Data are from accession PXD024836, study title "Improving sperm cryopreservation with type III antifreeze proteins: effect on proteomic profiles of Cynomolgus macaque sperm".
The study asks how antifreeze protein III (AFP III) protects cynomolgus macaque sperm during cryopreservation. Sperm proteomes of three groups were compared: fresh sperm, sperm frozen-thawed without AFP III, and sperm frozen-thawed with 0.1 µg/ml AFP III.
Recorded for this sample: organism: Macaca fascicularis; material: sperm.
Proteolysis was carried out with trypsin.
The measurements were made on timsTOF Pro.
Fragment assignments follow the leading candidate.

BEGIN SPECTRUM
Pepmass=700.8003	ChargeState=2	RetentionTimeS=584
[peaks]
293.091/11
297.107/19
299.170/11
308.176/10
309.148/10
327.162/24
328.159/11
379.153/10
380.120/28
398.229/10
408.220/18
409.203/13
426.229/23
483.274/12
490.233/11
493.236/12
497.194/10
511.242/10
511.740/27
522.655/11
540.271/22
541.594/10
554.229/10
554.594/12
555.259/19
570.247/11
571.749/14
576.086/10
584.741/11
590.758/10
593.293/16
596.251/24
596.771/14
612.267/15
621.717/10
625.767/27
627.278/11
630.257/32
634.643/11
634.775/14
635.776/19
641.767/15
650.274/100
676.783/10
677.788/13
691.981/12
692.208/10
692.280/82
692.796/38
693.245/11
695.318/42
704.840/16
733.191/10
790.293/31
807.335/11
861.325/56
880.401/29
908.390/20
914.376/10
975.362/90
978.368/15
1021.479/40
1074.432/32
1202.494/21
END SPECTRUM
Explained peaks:
293.091,y_2
299.170,a_4
309.148,b_4-H2O
327.162,b_4
380.120,y_3
408.220,b_5-H2O
426.229,b_5
511.242,b_10^2
540.271,b_6
593.293,b_7-H2O
625.767,b_12-H2O^2
630.257,y_5
634.775,b_12^2
641.767,y_12-NH3^2
650.274,y_12^2
692.280,parent-NH3^2
790.293,y_6
861.325,y_7
880.401,a_9
908.390,b_9
975.362,y_8
1021.479,b_10
1074.432,y_9
1202.494,y_11
Proposed peptides:
1) TPGAVNAC(+57.02)HISC(+57.02)N [0.99]
Mods: carbamidomethylation on C8 and carbamidomethylation on C12
Monoisotopic mass: 1399.5973 Da
Precursor mass error: -8.0 ppm
Cleavages seen: 11 of 12
Specificity: one end was not made by the enzyme